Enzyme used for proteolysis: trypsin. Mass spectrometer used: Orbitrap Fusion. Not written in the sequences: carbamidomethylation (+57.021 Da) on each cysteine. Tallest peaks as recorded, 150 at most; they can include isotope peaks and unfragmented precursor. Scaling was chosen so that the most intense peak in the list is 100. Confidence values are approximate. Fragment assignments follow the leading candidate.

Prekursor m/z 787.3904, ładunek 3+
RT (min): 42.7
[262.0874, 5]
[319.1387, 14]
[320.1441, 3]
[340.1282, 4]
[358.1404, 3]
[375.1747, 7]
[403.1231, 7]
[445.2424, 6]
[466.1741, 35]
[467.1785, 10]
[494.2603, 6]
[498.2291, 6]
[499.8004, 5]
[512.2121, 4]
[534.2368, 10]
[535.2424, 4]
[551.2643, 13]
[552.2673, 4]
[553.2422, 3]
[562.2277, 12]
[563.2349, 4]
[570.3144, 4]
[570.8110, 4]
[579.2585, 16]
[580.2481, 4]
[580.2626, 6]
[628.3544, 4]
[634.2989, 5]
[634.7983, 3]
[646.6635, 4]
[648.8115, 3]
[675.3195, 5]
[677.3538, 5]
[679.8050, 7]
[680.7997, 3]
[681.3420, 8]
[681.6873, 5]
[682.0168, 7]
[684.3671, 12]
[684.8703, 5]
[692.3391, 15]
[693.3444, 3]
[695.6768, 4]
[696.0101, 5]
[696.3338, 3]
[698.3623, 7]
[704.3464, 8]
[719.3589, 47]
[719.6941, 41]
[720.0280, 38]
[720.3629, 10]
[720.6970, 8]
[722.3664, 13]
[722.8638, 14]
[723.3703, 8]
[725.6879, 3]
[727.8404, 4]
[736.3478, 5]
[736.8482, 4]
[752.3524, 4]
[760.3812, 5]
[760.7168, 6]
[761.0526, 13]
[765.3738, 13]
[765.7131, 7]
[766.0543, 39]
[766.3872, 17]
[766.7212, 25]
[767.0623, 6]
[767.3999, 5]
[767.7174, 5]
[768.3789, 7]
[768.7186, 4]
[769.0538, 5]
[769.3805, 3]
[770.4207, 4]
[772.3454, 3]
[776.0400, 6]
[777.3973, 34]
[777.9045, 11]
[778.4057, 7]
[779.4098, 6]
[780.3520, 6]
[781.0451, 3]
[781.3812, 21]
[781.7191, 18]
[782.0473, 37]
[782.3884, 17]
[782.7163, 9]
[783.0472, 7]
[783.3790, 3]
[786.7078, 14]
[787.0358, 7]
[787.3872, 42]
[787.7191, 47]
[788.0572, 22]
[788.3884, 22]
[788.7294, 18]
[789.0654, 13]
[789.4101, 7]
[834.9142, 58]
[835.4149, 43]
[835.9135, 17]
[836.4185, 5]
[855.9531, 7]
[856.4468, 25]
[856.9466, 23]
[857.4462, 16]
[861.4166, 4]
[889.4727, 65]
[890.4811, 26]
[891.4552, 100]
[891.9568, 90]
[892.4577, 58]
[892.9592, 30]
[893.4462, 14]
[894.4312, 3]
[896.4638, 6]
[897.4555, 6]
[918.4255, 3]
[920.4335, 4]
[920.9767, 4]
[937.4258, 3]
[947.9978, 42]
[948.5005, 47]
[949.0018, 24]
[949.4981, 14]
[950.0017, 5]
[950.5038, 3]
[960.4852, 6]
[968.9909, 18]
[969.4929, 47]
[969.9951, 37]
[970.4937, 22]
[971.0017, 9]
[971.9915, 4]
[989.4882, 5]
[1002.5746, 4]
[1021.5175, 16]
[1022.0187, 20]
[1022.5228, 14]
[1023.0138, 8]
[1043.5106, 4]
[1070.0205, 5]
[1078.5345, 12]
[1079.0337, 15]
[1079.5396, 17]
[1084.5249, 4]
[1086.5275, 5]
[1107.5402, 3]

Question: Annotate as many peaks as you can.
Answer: y8 (889.47) | y8²⁺ (445.24) | y10²⁺ +HL (570.31) | y12²⁺ +LD (684.37) | y14²⁺ +GE (777.40) | y15²⁺ +D (834.91) | y16²⁺ +I (891.46) | y17²⁺ +I (948.00) | y18²⁺ +M(ox) (1021.52) | y18³⁺ (681.34) | y19²⁺ +N (1078.53) | y19³⁺ (719.36) | y20³⁺ +F (768.38) | b3 +GFN (319.14) | b4 +M(ox) (466.17) | b5 +I (579.26) | b6 +I (692.34) | b12²⁺ (679.81) | b13²⁺ +L (736.35) | b17²⁺ (920.43) | b20²⁺ +FNL (1107.54) | y19-NH3²⁺ (1070.02) | b5-NH3 (562.23) | b6-NH3 (675.32) | b13-NH3²⁺ (727.84) | a5 (551.26) | precursor-CH4SO³⁺ (766.05) | precursor-H2O³⁺ (781.38) | precursor³⁺ (787.39) | internal-NM(ox) (262.09) | b3 13C (320.14) | b4 13C (467.18) | a5 13C (552.27) | b5-NH3 13C (563.23) | y10²⁺ 13C (570.81) | b5 13C (580.26) | y12²⁺ 13C (684.87) | b6 13C (693.34) | y19³⁺ 13C (719.69) | y19³⁺ 13C2 (720.03) | y19³⁺ 13C3 (720.36) | b13²⁺ 13C (736.85) | precursor-CH4SO³⁺ 13C (766.39) | precursor-CH4SO³⁺ 13C2 (766.72) | precursor-CH4SO³⁺ 13C3 (767.06) | y20³⁺ 13C (768.72) | y20³⁺ 13C2 (769.05) | y14²⁺ 13C (777.90) | y14²⁺ 13C2 (778.41) | precursor-H2O³⁺ 13C (781.72) | precursor-H2O³⁺ 13C2 (782.05) | precursor-H2O³⁺ 13C3 (782.39) | precursor³⁺ 13C (787.72) | precursor³⁺ 13C2 (788.06) | precursor³⁺ 13C3 (788.39) | y15²⁺ 13C (835.41) | y15²⁺ 13C2 (835.91) | y15²⁺ 13C3 (836.42) | y8 13C (890.48) | y16²⁺ 13C (891.96) | y16²⁺ 13C2 (892.46) | y16²⁺ 13C3 (892.96) | y17²⁺ 13C (948.50) | y17²⁺ 13C2 (949.00) | y17²⁺ 13C3 (949.50) | y18²⁺ 13C (1022.02) | y18²⁺ 13C2 (1022.52) | y19²⁺ 13C (1079.03) | y19²⁺ 13C2 (1079.54)

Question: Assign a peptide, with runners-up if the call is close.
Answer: GFNM(ox)IIDGELDHLPEAAFNLK
Probability correct: 0.99